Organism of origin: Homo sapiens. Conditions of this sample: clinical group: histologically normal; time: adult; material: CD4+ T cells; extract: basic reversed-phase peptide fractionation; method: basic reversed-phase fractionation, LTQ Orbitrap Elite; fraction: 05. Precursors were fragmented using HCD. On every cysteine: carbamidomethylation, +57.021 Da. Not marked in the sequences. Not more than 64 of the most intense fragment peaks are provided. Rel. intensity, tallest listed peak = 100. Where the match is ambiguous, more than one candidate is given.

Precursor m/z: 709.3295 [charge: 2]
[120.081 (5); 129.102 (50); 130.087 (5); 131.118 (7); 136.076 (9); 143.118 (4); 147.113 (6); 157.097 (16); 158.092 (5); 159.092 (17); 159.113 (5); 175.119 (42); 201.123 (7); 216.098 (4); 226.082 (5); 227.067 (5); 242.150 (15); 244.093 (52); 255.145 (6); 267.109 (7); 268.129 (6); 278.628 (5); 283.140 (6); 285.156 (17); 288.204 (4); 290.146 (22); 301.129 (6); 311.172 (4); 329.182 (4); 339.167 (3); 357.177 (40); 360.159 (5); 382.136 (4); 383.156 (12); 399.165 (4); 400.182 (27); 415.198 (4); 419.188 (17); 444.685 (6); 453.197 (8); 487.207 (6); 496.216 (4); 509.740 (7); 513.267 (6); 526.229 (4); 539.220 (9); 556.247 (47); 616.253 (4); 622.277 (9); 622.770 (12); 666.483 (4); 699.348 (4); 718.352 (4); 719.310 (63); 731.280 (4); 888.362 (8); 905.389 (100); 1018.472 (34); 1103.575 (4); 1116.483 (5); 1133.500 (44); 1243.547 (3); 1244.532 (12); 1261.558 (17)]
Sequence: [+43.0058]-IQDIWYHEDR
Estimated confidence: 99%
Mods: carbamylation on the N-terminus; Formula: C63H88N18O20; Share of listed intensity explained: 86%; Bonds covered: 9 of 9; Species: Homo sapiens; Order not fixed by the main ion series: none
Peaks accounted for:
129.102 a1
136.076 imm(Y)
157.097 b1
158.092 y1-NH3
159.092 imm(W)
175.119 y1
216.098 internal-QD-CO
244.093 internal-QD
267.109 internal-HE
268.129 b2-NH3
285.156 b2
290.146 y2
301.129 internal-YH
357.177 internal-QDI
360.159 y5(2+)
382.136 internal-HED
383.156 b3-NH3
400.182 b3
415.198 internal-DIW
419.188 y3
444.685 y6-NH3(2+)
453.197 y6(2+)
487.207 internal-WYH
509.740 y7(2+)
513.267 b4
539.220 y4-NH3
556.247 y4
616.253 internal-WYHE
622.277 b9(2+)
622.770 y9-NH3(2+)
699.348 b5
719.310 y5
888.362 y6-NH3
905.389 y6
1018.472 y7
1116.483 y8-NH3
1133.500 y8
1243.547 b9
1244.532 y9-NH3
1261.558 y9